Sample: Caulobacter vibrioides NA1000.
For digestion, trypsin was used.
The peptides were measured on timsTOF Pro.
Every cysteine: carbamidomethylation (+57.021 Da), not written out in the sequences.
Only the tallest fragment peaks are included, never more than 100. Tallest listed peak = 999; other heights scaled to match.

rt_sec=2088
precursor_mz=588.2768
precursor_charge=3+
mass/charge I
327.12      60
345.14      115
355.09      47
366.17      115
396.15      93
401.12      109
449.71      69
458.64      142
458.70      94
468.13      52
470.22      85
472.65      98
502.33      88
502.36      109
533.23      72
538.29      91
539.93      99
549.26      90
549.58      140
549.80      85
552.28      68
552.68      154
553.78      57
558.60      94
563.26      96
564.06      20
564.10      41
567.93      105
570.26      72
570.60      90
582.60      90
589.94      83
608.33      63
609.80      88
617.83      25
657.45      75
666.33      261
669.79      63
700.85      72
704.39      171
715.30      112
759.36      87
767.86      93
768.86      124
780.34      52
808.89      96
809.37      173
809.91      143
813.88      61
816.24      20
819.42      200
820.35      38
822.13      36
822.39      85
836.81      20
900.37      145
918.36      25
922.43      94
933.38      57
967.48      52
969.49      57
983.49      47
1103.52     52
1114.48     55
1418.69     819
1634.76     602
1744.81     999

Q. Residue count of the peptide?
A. The peptide has 16 residues.

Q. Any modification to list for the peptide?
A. No, none.

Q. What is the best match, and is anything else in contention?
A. GATDSIDHFDSDLTIR (99%)

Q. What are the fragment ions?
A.
- 1418.69: y12+
- 1634.76: y14+
- 666.33: y11++
- 819.42: y7+
- 809.37: y14-NH3++
- 704.39: y6+
- 345.14: b4+
- 808.89: y14-H2O++
- 582.60: prec-NH3+++
- 502.33: y4+
- 700.85: y12-H2O++
- 552.28: y9++

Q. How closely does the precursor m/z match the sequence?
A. By calculation the m/z is 588.2796, which means an error of -4.8 ppm.

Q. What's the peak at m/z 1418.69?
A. For m/z 1418.69, the assignment is y12+: the last 12 residues (SIDHFDSDLTIR), charge 1+.